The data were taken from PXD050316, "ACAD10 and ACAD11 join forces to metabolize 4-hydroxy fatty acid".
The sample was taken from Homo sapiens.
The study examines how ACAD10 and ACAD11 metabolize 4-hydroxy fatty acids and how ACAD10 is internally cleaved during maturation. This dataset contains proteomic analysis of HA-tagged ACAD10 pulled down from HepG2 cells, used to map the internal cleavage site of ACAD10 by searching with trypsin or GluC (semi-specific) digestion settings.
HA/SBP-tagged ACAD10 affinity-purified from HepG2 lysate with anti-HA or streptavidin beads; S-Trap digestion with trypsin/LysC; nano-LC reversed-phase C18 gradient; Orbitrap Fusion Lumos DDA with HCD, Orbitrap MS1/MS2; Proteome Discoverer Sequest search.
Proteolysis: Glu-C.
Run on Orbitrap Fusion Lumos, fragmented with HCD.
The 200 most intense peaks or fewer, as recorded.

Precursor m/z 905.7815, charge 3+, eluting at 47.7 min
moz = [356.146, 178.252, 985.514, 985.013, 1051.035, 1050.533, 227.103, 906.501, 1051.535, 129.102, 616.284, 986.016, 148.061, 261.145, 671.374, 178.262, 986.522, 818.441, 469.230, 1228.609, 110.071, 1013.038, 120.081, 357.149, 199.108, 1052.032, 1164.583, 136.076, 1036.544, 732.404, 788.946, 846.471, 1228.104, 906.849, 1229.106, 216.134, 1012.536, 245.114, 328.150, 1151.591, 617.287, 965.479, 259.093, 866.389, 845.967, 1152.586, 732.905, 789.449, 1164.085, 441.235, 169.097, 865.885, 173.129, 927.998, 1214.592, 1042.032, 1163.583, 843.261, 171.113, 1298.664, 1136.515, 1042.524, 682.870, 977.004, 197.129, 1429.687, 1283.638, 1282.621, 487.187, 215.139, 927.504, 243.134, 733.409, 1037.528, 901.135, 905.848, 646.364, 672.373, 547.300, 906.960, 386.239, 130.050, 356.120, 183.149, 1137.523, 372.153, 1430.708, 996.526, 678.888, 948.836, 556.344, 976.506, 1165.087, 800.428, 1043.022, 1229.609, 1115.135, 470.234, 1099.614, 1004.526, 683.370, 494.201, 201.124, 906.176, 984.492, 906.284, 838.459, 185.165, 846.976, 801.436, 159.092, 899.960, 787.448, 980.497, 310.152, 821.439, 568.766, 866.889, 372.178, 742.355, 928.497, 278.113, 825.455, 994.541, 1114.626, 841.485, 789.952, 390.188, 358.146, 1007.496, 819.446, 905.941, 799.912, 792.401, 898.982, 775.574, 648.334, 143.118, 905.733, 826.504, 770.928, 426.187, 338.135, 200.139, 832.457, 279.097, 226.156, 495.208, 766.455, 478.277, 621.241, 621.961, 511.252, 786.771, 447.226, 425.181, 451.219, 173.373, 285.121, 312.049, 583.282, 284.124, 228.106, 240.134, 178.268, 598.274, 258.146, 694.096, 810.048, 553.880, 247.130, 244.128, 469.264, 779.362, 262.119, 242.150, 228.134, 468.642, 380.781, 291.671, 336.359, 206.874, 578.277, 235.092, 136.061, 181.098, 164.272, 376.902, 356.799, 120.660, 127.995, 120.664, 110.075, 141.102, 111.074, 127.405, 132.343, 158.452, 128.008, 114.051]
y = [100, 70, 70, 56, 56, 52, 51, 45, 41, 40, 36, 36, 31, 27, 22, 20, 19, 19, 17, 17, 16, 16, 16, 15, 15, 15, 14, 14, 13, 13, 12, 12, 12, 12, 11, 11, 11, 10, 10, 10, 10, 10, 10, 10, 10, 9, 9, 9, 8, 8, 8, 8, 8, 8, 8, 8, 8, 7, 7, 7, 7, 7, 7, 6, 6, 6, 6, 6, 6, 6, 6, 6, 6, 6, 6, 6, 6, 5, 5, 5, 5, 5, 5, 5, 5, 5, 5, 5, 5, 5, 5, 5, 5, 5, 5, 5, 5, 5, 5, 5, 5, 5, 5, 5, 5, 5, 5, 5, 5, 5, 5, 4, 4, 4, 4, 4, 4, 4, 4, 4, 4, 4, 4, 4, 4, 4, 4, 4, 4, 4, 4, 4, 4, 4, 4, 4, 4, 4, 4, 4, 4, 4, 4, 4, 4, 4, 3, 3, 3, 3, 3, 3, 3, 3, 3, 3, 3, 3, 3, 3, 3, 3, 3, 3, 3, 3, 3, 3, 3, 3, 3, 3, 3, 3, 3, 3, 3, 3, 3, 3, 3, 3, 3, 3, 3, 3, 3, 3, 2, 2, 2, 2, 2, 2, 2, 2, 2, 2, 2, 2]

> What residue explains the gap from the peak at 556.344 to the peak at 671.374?
The residue mass of aspartate (D) is 115.027, which matches the gap of 115.030.

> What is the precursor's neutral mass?
Using (m/z − 1.00728) × 3, the mass is 2714.323 Da.

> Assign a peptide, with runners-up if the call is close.
1) VASKGLDFPAIQHVINYDMPEEIE - almost certain, 99%

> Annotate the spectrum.
148.061 (y(1)) | 261.145 (y(2)) | 390.188 (y(3)) | 616.284 (y(5)) | 171.113 (b(2)) | 258.146 (b(3)) | 386.239 (b(4)) | 556.344 (b(6)) | 671.374 (b(7)) | 818.441 (b(8)) | 1099.614 (b(11)) | 682.870 (b(13)++) | 732.404 (b(14)++) | 788.946 (b(15)++) | 845.967 (b(16)++) | 927.504 (b(17)++) | 985.013 (b(18)++) | 1050.533 (b(19)++) | 1163.583 (b(21)++) | 1228.104 (b(22)++) | 130.050 (y(1)-H2O) | 243.134 (y(2)-H2O) | 372.178 (y(3)-H2O) | 598.274 (y(5)-H2O) | 240.134 (b(3)-H2O) | 800.428 (b(8)-H2O) | 976.506 (b(18)-NH3++) | 143.118 (a(2)) | 338.135 (PEE-H2O internal) | 356.146 (PEE internal) | 358.146 (MPE internal) | 469.230 (PEEI internal) | 478.277 (IQHV internal) | 487.187 (MPEE internal) | 547.300 (PAIQH internal) | 646.364 (PAIQHV internal) | 110.071 (H immonium) | 120.081 (F immonium) | 136.076 (Y immonium) | 111.074 (H immonium iso1) | 357.149 (PEE internal iso1) | 470.234 (PEEI internal iso1) | 617.287 (y(5) iso1) | 672.373 (b(7) iso1) | 683.370 (b(13)++ iso1) | 732.905 (b(14)++ iso1) | 733.409 (b(14)++ iso2) | 789.449 (b(15)++ iso1) | 789.952 (b(15)++ iso2) | 801.436 (b(8)-H2O iso1) | 819.446 (b(8) iso1) | 846.471 (b(16)++ iso1) | 846.976 (b(16)++ iso2) | 927.998 (b(17)++ iso1) | 928.497 (b(17)++ iso2) | 977.004 (b(18)-NH3++ iso1) | 985.514 (b(18)++ iso1) | 986.016 (b(18)++ iso2) | 986.522 (b(18)++ iso3) | 1051.035 (b(19)++ iso1) | 1051.535 (b(19)++ iso2) | 1052.032 (b(19)++ iso3) | 1164.085 (b(21)++ iso1) | 1164.583 (b(21)++ iso2) | 1165.087 (b(21)++ iso3) | 1228.609 (b(22)++ iso1) | 1229.106 (b(22)++ iso2) | 1229.609 (b(22)++ iso3)

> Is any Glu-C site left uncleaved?
Yes, 2; the enzyme did not cut after E21 and E22.

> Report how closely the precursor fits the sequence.
From the calculated m/z, 905.7827, an error of -1.3 ppm follows.

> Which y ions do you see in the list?
y1, y2, y3 and y5.